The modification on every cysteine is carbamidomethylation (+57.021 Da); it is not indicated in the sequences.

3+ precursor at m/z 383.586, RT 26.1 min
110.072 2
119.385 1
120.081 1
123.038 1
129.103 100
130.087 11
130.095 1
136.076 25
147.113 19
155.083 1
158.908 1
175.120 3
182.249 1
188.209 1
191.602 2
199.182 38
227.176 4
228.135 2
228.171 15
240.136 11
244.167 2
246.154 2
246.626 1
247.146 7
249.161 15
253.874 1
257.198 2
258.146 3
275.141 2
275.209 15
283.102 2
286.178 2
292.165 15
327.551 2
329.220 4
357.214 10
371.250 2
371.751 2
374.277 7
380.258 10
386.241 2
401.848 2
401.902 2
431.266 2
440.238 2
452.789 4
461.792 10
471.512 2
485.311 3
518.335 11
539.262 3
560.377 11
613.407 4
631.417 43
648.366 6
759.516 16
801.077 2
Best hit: LLYKASVVKK
Est. probability: 0.99
Elemental formula: C55H97N13O13
Monoisotopic mass: 1147.7329 Da
Intensity explained: 83%
Bonds covered: 7 of 9
Protein's organism: Homo sapiens
Observed mass: 1147.736 Da
Order taken from the database: S6-V7
Peak identities:
  129.103 y1-H2O
  130.087 y1-NH3
  136.076 immonium Y
  147.113 y1
  199.182 a2
  227.176 b2
  228.171 internal-VK
  240.136 internal-ASV-H2O
  257.198 y2-H2O
  258.146 internal-ASV
  275.209 y2
  286.178 internal-SVV
  292.165 internal-YK
  357.214 internal-ASVV
  371.250 y7-H2O++
  371.751 y7-NH3++
  374.277 y3
  380.258 y7++
  386.241 internal-KASV
  452.789 y8-H2O++
  461.792 y8++
  518.335 b4
  560.377 y5
  613.407 y6-H2O
  631.417 y6
  759.516 y7

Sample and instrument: This one is from Homo sapiens. Protein digestion was performed with trypsin. Method used for fragmentation: HCD.